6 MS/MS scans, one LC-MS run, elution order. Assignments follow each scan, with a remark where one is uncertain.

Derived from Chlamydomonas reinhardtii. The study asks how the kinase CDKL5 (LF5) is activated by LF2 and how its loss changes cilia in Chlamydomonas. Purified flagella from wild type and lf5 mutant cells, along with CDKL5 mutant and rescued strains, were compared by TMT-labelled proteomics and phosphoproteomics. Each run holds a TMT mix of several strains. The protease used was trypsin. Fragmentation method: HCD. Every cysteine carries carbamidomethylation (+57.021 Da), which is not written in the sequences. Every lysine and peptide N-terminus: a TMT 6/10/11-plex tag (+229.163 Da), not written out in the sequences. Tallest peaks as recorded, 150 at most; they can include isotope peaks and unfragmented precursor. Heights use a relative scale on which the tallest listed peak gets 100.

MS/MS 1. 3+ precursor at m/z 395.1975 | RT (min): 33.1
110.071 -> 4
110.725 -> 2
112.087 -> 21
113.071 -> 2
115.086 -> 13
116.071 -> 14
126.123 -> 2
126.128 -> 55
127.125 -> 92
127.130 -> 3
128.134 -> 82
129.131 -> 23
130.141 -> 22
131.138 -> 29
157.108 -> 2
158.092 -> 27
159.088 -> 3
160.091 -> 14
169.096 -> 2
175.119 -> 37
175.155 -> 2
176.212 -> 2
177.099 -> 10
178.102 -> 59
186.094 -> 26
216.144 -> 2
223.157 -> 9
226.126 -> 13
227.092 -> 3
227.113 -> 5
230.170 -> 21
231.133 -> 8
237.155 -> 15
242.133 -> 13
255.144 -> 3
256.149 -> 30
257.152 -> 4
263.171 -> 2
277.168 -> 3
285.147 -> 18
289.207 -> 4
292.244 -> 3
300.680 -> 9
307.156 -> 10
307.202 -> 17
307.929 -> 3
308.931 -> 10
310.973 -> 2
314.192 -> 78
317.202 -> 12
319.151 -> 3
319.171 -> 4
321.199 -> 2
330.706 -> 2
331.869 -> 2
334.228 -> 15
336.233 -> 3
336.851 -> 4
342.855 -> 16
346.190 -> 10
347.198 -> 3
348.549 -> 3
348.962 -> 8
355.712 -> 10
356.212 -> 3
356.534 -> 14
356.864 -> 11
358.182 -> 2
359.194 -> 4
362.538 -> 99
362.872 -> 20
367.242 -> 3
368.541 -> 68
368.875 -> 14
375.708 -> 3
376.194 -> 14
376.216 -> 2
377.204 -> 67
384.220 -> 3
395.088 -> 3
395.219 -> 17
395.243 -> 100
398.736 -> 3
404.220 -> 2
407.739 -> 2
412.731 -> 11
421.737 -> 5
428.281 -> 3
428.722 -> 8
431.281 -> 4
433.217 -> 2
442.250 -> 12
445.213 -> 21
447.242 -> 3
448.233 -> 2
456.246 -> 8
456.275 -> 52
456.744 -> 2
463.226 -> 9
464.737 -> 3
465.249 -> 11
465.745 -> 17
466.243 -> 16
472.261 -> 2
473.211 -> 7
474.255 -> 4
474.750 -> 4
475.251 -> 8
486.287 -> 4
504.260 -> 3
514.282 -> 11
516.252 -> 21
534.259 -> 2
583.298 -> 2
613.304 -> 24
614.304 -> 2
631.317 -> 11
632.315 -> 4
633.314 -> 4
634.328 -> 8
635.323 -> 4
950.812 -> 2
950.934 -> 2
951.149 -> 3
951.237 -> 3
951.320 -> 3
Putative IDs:
1. SRPAS[Phospho]GGSR (90%)
Explained intensity: 45%
Protein's organism: Chlamydomonas reinhardtii
Fragment matches: 175.119 = y1 | 319.171 = y3 | 160.091 = y3²⁺ | 376.194 = y4 | 317.202 = b1 | 237.155 = b2²⁺ | 321.199 = b4²⁺ | 157.108 = y1-H2O | 158.092 = y1-NH3 | 358.182 = y4-H2O | 445.213 = y5-H3PO4 | 516.252 = y6-H3PO4 | 613.304 = y7-H3PO4 | 307.156 = y7-H3PO4²⁺ | 456.275 = b2-NH3 | 277.168 = b3-NH3²⁺ | 355.712 = b5-H3PO4²⁺ | 384.220 = b6-H3PO4²⁺ | 412.731 = b7-H3PO4²⁺ | 456.246 = b8-H3PO4²⁺ | 289.207 = a1 | 362.538 = parent-H3PO4³⁺ | 112.087 = imm(R-NH3) | 230.170 = whole tag | 126.123 = reporter ion | 126.128 = reporter ion | 127.125 = reporter ion | 127.130 = reporter ion | 128.134 = reporter ion | 129.131 = reporter ion | 130.141 = reporter ion | 131.138 = reporter ion | 356.212 = b5-H3PO4²⁺ isotope | 362.872 = parent-H3PO4³⁺ isotope | 456.744 = b8-H3PO4²⁺ isotope | 614.304 = y7-H3PO4 isotope

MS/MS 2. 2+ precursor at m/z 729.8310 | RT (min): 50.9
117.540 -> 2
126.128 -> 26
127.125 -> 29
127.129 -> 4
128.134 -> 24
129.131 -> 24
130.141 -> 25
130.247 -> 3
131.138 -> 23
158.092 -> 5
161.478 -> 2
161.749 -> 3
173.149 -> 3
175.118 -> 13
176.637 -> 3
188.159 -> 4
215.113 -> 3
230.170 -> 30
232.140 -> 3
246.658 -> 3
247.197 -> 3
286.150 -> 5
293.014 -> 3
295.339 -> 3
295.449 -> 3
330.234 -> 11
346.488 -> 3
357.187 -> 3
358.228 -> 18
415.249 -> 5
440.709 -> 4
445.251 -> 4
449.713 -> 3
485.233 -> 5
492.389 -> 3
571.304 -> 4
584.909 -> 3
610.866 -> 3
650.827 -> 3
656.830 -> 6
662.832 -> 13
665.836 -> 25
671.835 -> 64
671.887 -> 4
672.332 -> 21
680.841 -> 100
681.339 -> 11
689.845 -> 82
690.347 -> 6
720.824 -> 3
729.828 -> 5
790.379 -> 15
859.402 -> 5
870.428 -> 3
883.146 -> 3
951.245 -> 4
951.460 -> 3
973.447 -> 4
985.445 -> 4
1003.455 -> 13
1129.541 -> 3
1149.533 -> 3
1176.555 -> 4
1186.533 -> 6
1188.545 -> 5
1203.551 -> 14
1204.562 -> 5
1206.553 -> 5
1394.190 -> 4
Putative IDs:
1. QGSS[Phospho]GSGGSAAAGR (75%)
2. QGS[Phospho]SGSGGSAAAGR (10%)
These differ only in where the modification sits.
Protein's organism: Chlamydomonas reinhardtii
Fragment matches for the first candidate: 175.118 = y1 | 232.140 = y2 | 445.251 = y5 | 790.379 = y10 | 358.228 = b1 | 415.249 = b2 | 158.092 = y1-NH3 | 215.113 = y2-NH3 | 286.150 = y3-NH3 | 357.187 = y4-NH3 | 859.402 = y11-H3PO4 | 1003.455 = y13-H3PO4 | 571.304 = b4-H3PO4 | 1129.541 = b12-H3PO4 | 330.234 = a1 | 680.841 = parent-H3PO4²⁺ | 720.824 = parent-H2O²⁺ | 729.828 = parent²⁺ | 230.170 = whole tag | 126.128 = reporter ion | 127.125 = reporter ion | 127.129 = reporter ion | 128.134 = reporter ion | 129.131 = reporter ion | 130.141 = reporter ion | 131.138 = reporter ion | 681.339 = parent-H3PO4²⁺ isotope

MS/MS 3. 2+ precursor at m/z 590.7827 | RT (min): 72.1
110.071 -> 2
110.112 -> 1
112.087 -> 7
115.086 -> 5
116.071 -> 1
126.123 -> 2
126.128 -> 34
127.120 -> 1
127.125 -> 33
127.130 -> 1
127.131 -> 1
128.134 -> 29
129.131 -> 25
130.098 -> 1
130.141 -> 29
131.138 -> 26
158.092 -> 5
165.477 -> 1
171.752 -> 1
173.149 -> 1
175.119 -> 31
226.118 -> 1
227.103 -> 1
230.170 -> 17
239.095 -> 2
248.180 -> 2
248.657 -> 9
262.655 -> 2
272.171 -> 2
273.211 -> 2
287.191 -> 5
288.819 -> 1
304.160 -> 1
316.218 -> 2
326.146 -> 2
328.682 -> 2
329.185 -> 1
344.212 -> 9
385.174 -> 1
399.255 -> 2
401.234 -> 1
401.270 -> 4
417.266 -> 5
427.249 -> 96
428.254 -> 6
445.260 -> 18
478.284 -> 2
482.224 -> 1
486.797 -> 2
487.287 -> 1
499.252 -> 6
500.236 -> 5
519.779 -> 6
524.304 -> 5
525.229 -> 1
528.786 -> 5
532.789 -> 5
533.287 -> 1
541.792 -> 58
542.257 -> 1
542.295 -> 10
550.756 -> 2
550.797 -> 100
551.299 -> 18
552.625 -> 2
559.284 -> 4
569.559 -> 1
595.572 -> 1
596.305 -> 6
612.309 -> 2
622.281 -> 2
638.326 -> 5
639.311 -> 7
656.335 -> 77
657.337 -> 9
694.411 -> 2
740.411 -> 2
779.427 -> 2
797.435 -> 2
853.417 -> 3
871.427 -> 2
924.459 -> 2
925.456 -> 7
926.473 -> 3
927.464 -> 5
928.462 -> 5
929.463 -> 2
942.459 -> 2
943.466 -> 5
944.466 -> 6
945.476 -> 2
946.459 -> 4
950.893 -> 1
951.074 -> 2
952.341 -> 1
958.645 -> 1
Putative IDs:
1. GGT[Phospho]PPTGER (80%)
Fragment matches: 175.119 = y1 | 304.160 = y2 | 559.284 = y5 | 656.335 = y6 | 287.191 = b1 | 344.212 = b2 | 525.229 = b3 | 622.281 = b4 | 158.092 = y1-NH3 | 542.257 = y5-NH3 | 638.326 = y6-H2O | 639.311 = y6-NH3 | 427.249 = b3-H3PO4 | 524.304 = b4-H3PO4 | 779.427 = b7-H3PO4 | 316.218 = a2 | 541.792 = parent-H3PO4²⁺ | 385.174 = internal PTGE | 482.224 = internal PPTGE | 112.087 = imm(R-NH3) | 230.170 = whole tag | 126.123 = reporter ion | 126.128 = reporter ion | 127.120 = reporter ion | 127.125 = reporter ion | 127.130 = reporter ion | 127.131 = reporter ion | 128.134 = reporter ion | 129.131 = reporter ion | 130.141 = reporter ion | 131.138 = reporter ion | 428.254 = b3-H3PO4 isotope | 542.295 = parent-H3PO4²⁺ isotope | 657.337 = y6 isotope

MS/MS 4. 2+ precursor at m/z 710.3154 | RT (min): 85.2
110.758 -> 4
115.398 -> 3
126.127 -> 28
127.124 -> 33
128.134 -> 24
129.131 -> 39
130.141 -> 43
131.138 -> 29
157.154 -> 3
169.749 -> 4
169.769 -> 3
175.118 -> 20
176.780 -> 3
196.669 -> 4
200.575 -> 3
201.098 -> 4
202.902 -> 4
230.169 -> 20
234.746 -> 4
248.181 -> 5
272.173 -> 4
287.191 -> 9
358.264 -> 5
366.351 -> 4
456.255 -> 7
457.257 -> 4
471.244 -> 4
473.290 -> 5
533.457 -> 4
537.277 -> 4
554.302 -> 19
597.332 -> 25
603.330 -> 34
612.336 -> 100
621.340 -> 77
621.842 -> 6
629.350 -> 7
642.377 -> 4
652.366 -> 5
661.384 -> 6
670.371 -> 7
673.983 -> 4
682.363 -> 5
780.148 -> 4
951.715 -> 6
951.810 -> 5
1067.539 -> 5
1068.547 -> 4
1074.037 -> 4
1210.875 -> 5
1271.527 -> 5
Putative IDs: no peptide assigned

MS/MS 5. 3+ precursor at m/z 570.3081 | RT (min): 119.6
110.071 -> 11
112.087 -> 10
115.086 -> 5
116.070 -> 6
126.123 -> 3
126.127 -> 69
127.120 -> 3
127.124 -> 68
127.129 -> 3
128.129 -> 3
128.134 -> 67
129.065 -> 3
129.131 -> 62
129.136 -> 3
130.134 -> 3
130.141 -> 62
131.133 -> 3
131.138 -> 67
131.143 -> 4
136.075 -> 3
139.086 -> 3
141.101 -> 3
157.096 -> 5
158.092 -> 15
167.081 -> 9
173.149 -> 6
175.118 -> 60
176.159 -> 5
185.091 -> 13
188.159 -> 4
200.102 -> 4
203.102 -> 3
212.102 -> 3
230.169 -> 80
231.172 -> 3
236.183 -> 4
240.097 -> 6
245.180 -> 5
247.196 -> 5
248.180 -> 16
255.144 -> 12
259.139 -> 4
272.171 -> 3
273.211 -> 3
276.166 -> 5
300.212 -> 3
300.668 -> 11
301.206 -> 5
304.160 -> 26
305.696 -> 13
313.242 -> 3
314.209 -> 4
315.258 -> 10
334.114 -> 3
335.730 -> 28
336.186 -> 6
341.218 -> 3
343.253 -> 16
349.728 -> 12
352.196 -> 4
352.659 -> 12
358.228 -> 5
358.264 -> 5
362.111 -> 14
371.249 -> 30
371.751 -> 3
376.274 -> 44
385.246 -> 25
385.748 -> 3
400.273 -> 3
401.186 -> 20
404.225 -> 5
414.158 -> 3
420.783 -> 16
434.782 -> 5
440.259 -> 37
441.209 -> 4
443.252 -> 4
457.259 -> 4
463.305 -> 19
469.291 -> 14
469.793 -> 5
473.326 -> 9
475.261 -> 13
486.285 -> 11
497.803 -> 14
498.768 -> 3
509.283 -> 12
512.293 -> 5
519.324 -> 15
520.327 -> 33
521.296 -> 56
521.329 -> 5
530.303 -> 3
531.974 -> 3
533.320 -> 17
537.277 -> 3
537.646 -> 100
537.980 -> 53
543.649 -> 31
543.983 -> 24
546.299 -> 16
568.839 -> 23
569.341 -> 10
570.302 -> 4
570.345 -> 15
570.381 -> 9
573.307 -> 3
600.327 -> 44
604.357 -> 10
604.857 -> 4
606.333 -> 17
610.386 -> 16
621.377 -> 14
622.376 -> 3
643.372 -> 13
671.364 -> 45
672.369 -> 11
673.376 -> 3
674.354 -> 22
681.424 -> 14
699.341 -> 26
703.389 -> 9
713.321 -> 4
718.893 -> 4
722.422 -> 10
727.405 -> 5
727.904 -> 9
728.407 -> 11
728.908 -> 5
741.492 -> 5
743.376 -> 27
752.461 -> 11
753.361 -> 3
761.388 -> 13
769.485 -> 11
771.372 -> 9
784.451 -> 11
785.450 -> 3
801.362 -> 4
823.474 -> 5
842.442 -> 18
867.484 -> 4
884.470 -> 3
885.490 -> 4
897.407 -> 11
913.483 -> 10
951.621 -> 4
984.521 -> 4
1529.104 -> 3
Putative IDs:
1. RLQAAVS[Phospho]GAAAQTR (99%)
Explained intensity: 50%
Protein's organism: Chlamydomonas reinhardtii
Fragment matches: 175.118 = y1 | 276.166 = y2 | 404.225 = y3 | 475.261 = y4 | 546.299 = y5 | 674.354 = y7 | 314.209 = b3²⁺ | 349.728 = b4²⁺ | 769.485 = b5 | 385.246 = b5²⁺ | 434.782 = b6²⁺ | 158.092 = y1-NH3 | 259.139 = y2-NH3 | 743.376 = y8-H3PO4 | 842.442 = y9-H3PO4 | 913.483 = y10-H3PO4 | 984.521 = y11-H3PO4 | 610.386 = b3-NH3 | 305.696 = b3-NH3²⁺ | 681.424 = b4-NH3 | 341.218 = b4-NH3²⁺ | 752.461 = b5-NH3 | 469.291 = b7-H3PO4²⁺ | 497.803 = b8-H3PO4²⁺ | 533.320 = b9-H3PO4²⁺ | 573.307 = b9-H2O²⁺ | 604.357 = b11-H3PO4²⁺ | 741.492 = a5 | 537.646 = parent-H3PO4³⁺ | 570.302 = parent³⁺ | 200.102 = internal GAA | 112.087 = imm(R-NH3) | 230.169 = whole tag | 126.123 = reporter ion | 126.127 = reporter ion | 127.120 = reporter ion | 127.124 = reporter ion | 127.129 = reporter ion | 128.129 = reporter ion | 128.134 = reporter ion | 129.131 = reporter ion | 129.136 = reporter ion | 130.134 = reporter ion | 130.141 = reporter ion | 131.133 = reporter ion | 131.138 = reporter ion | 131.143 = reporter ion | 231.172 = whole tag isotope | 385.748 = b5²⁺ isotope | 469.793 = b7-H3PO4²⁺ isotope | 537.980 = parent-H3PO4³⁺ isotope | 604.857 = b11-H3PO4²⁺ isotope
Apparently also in the isolation window: GAQNALTTTTGSK [z=3] - 358.228 = b2 | 376.274 = y1 | 463.305 = y2 | 486.285 = b3 | 520.327 = y3 | 600.327 = b4 | 621.377 = y4 | 671.364 = b5 | 722.422 = y5 | 784.451 = b6 | 823.474 = y6 | 885.490 = b7

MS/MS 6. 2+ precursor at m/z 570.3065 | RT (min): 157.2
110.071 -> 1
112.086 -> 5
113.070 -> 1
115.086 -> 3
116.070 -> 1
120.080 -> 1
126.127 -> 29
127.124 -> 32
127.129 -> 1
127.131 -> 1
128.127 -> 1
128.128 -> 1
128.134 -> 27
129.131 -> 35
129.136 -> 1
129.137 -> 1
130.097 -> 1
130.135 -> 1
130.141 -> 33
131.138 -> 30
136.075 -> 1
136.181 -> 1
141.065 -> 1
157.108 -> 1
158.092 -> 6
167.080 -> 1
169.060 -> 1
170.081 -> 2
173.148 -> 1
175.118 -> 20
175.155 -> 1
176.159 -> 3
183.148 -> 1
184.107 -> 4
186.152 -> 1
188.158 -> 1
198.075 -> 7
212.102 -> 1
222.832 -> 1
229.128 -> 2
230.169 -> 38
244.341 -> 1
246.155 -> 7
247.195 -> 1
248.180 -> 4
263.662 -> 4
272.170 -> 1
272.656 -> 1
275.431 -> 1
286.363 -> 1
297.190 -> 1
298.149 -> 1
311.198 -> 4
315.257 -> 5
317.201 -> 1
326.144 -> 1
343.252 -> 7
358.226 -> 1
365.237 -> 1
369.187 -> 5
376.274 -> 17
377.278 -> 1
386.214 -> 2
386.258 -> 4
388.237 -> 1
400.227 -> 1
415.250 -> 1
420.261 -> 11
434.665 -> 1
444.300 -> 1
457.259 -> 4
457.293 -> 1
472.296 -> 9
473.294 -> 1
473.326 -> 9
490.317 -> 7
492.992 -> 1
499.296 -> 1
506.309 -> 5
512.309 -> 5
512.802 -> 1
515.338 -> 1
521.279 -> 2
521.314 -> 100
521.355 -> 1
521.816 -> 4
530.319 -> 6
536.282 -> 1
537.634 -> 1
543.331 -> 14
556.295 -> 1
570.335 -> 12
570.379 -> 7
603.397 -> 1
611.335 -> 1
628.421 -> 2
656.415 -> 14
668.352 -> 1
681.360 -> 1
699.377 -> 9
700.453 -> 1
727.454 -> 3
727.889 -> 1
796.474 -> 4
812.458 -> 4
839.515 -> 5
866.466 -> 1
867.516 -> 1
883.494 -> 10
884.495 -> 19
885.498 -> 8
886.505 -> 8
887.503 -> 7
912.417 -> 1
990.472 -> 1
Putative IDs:
1. LEALAS[Phospho]AR (95%)
Explained intensity: 66%
Protein's organism: Chlamydomonas reinhardtii
Fragment matches: 175.118 = y1 | 246.155 = y2 | 343.252 = b1 | 472.296 = b2 | 543.331 = b3 | 656.415 = b4 | 727.454 = b5 | 157.108 = y1-H2O | 158.092 = y1-NH3 | 229.128 = y2-NH3 | 386.214 = y4-H3PO4 | 499.296 = y5-H3PO4 | 326.144 = y6-NH3²⁺ | 699.377 = y7-H3PO4 | 796.474 = b6-H3PO4 | 867.516 = b7-H3PO4 | 315.257 = a1 | 444.300 = a2 | 515.338 = a3 | 628.421 = a4 | 521.314 = parent-H3PO4²⁺ | 112.086 = imm(R-NH3) | 230.169 = whole tag | 126.127 = reporter ion | 127.124 = reporter ion | 127.129 = reporter ion | 127.131 = reporter ion | 128.127 = reporter ion | 128.128 = reporter ion | 128.134 = reporter ion | 129.131 = reporter ion | 129.136 = reporter ion | 129.137 = reporter ion | 130.135 = reporter ion | 130.141 = reporter ion | 131.138 = reporter ion | 521.816 = parent-H3PO4²⁺ isotope